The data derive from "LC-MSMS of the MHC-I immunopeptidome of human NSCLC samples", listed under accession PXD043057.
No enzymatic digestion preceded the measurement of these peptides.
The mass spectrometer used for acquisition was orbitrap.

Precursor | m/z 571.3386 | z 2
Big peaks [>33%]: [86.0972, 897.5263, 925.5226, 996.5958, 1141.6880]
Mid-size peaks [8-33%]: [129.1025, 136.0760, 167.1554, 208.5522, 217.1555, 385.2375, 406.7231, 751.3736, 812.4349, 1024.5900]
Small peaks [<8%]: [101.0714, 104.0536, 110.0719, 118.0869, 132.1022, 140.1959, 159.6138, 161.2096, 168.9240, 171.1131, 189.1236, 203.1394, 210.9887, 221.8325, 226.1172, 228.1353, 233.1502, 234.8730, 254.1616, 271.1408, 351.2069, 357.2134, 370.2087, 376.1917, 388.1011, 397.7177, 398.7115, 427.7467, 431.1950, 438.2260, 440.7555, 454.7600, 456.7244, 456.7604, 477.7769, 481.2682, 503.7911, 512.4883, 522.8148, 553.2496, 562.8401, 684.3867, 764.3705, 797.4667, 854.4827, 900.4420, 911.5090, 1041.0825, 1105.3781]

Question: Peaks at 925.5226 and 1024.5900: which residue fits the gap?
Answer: The distance between the peaks is 99.0674, which fits the residue mass of valine (V), 99.0684.

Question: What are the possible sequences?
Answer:
1. RPKSSQIGAVV 0.99

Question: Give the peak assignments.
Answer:
- y1, 118.0869
- y2, 217.1555
- b2, 254.1616
- b6, 684.3867
- b7, 797.4667
- b8, 854.4827
- b8++, 427.7467
- b9, 925.5226
- b10, 1024.5900
- b10-H2O++, 503.7911
- a9, 897.5263
- a10, 996.5958
- GAV internal, 228.1353
- QIGA internal, 370.2087
- Imm-L/I, 86.0972
- Imm-Q, 101.0714

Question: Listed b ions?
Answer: b2, b6, b7, b8, b9 and b10.